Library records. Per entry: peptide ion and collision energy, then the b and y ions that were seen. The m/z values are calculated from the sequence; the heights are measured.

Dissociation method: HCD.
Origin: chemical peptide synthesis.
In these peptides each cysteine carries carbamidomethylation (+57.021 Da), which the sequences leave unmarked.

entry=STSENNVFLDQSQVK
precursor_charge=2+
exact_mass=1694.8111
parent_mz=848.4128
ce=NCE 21
[147.113, 12] = y1
[189.087, 5] = b2
[246.181, 7] = y2
[374.240, 6] = y3
[461.272, 8] = y4
[589.330, 10] = y5
[704.357, 32] = y6
[732.316, 27] = b7
[754.373, 19] = y13^2+
[817.441, 29] = y7
[879.384, 5] = b8
[964.510, 100] = y8
[1063.578, 20] = y9
[1107.495, 5] = b10
[1177.621, 10] = y10
[1291.664, 12] = y11
[1549.713, 6] = b14
//

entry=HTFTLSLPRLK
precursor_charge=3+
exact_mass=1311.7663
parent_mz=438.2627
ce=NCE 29
[147.113, 2] = y1
[239.114, 13] = b2
[257.179, 15] = y4^2+
[260.197, 1] = y2
[313.721, 2] = y5^2+
[344.177, 2] = b6^2+
[357.237, 2] = y6^2+
[386.182, 5] = b3
[416.298, 2] = y3
[487.230, 22] = b4
[513.351, 100] = y4
[583.838, 1] = b10^2+
[588.361, 1] = y10^2+
[600.314, 10] = b5
[626.435, 12] = y5
[687.346, 14] = b6
[713.467, 36] = y6
[826.551, 4] = y7
[927.599, 2] = y8
//

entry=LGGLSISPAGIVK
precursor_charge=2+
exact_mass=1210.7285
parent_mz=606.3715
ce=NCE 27
[147.113, 9] = y1
[171.113, 21] = b2
[228.134, 38] = b3
[246.181, 7] = y2
[341.218, 15] = b4
[428.250, 10] = b5
[436.266, 2] = y9^2+
[521.319, 4] = y11^2+
[541.334, 4] = b6
[584.377, 27] = y6
[671.409, 72] = y7
[784.493, 40] = y8
[871.525, 100] = y9
[984.609, 12] = y10
[1041.630, 12] = y11
[1098.652, 12] = y12
//

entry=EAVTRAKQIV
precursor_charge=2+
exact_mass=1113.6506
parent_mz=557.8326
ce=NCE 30
[118.086, 3] = y1
[201.087, 7] = b2
[231.170, 8] = y2
[300.155, 2] = b3
[359.229, 2] = y3
[378.722, 1] = b7^2+
[408.259, 1] = y7^2+
[442.751, 12] = b8^2+
[457.793, 2] = y8^2+
[487.324, 1] = y4
[493.311, 3] = y9^2+
[499.293, 14] = b9^2+
[557.304, 100] = b5
[628.341, 2] = b6
[714.462, 1] = y6
[756.436, 12] = b7
[815.510, 5] = y7
[884.495, 8] = b8
[914.578, 4] = y8
//

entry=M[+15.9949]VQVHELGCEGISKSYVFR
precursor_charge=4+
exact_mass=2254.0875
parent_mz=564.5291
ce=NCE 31
[175.119, 18] = y1
[247.111, 9] = b2
[306.152, 5] = b5^2+
[322.187, 12] = y2
[370.673, 8] = b6^2+
[375.170, 9] = b3
[400.227, 8] = y6^2+
[421.256, 18] = y3
[427.215, 1] = b7^2+
[443.743, 25] = y7^2+
[449.224, 4] = y11^3+
[455.726, 2] = b8^2+
[474.238, 8] = b4
[500.285, 6] = y8^2+
[528.795, 41] = y9^2+
[584.319, 40] = y4
[593.317, 22] = y10^2+
[594.626, 25] = y15^3+
[611.297, 2] = b5
[627.649, 10] = y16^3+
[670.335, 8] = y17^3+
[671.351, 100] = y5
[673.332, 16] = y11^2+
[701.843, 73] = y12^2+
[703.358, 25] = y18^3+
[740.340, 14] = b6
[758.385, 46] = y13^2+
[799.446, 21] = y6
[822.906, 26] = y14^2+
[853.424, 2] = b7
[886.478, 56] = y7
[891.436, 14] = y15^2+
[910.445, 2] = b8
[999.562, 2] = y8
[1056.584, 11] = y9
[1185.626, 2] = y10
//

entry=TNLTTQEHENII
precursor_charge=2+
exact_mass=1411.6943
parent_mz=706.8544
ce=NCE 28
[132.102, 8] = y1
[216.098, 100] = b2
[245.186, 12] = y2
[329.182, 32] = b3
[430.230, 15] = b4
[584.765, 33] = b10^2+
[599.309, 8] = y10^2+
[625.330, 10] = y5
[641.307, 20] = b11^2+
[754.373, 12] = y6
[882.432, 8] = y7
[925.437, 6] = b8
[983.479, 35] = y8
[1054.480, 5] = b9
[1084.527, 57] = y9
[1168.523, 33] = b10
[1197.611, 30] = y10
//

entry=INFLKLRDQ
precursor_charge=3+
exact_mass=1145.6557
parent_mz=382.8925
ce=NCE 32
[147.076, 7] = y1
[228.134, 7] = b2
[330.195, 11] = y5^2+
[375.203, 9] = b3
[386.737, 14] = y6^2+
[418.204, 16] = y3
[460.272, 8] = y7^2+
[517.293, 7] = y8^2+
[531.289, 74] = y4
[659.383, 100] = y5
[772.468, 68] = y6
[919.536, 5] = y7
//

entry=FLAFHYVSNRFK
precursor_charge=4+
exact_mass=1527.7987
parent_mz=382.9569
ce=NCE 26
[147.113, 6] = y1
[261.160, 10] = b2
[294.181, 2] = y2
[326.182, 9] = y5^2+
[332.197, 3] = b3
[350.854, 49] = y8^3+
[375.716, 8] = y6^2+
[399.877, 31] = y9^3+
[412.549, 3] = b10^3+
[423.556, 78] = y10^3+
[450.282, 2] = y3
[457.248, 36] = y7^2+
[525.778, 100] = y8^2+
[564.325, 10] = y4
[599.312, 50] = y9^2+
[616.324, 1] = b5
[634.830, 65] = y10^2+
[651.357, 53] = y5
[750.426, 36] = y6
[913.489, 42] = y7
//

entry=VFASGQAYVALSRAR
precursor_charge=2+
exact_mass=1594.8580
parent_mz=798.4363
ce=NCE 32
[175.119, 66] = y1
[246.156, 23] = y2
[247.144, 100] = b2
[318.181, 36] = b3
[468.275, 13] = y8^2+
[489.289, 7] = y4
[503.793, 8] = y9^2+
[567.823, 7] = y10^2+
[590.293, 13] = b6
[596.333, 24] = y11^2+
[602.373, 10] = y5
[639.849, 47] = y12^2+
[661.330, 17] = b7
[673.410, 32] = y6
[675.368, 64] = y13^2+
[675.862, 28] = b13^2+
[748.902, 61] = y14^2+
[772.479, 21] = y7
[824.394, 15] = b8
[935.542, 30] = y8
[1006.579, 25] = y9
[1191.659, 24] = y11
[1278.691, 20] = y12
[1349.728, 16] = y13
[1350.716, 22] = b13
[1421.754, 18] = b14
//

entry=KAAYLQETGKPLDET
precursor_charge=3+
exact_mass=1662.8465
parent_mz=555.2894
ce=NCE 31
[120.066, 100] = y1
[200.139, 6] = b2
[249.108, 5] = y2
[271.176, 13] = b3
[274.166, 4] = b5^2+
[338.195, 10] = b6^2+
[364.135, 3] = y3
[380.198, 2] = y7^2+
[430.722, 4] = y8^2+
[434.240, 68] = b4
[453.240, 5] = b8^2+
[545.798, 5] = b10^2+
[547.324, 93] = b5
[574.272, 41] = y5
[594.325, 4] = b11^2+
[650.867, 8] = b12^2+
[675.382, 40] = b6
[702.367, 8] = y6
[708.380, 28] = b13^2+
[759.388, 41] = y7
[772.901, 20] = b14^2+
[804.425, 28] = b7
[860.436, 30] = y8
[905.473, 7] = b8
[962.494, 11] = b9
[989.479, 20] = y9
[1090.589, 8] = b10
//

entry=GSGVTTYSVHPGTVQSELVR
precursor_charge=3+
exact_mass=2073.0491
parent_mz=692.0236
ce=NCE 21
[145.061, 2] = b2
[202.082, 2] = b3
[301.151, 23] = b4
[402.198, 7] = b5
[503.246, 3] = b6
[543.301, 5] = y10^2+
[611.831, 3] = y11^2+
[661.365, 4] = y12^2+
[666.309, 2] = b7
[704.881, 14] = y13^2+
[786.412, 21] = y14^2+
[836.936, 29] = y15^2+
[887.460, 100] = y16^2+
[936.994, 3] = y17^2+
[965.505, 8] = y18^2+
[1085.595, 3] = y10
//

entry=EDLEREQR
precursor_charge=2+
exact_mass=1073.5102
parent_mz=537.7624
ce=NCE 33
[175.119, 18] = y1
[245.077, 8] = b2
[294.664, 17] = y4^2+
[303.178, 38] = y2
[358.161, 2] = b3
[359.186, 2] = y5^2+
[415.728, 100] = y6^2+
[432.220, 7] = y3
[473.241, 18] = y7^2+
[487.203, 2] = b4
[643.305, 5] = b5
[772.347, 22] = b6
[900.406, 9] = b7
[945.475, 2] = y7
//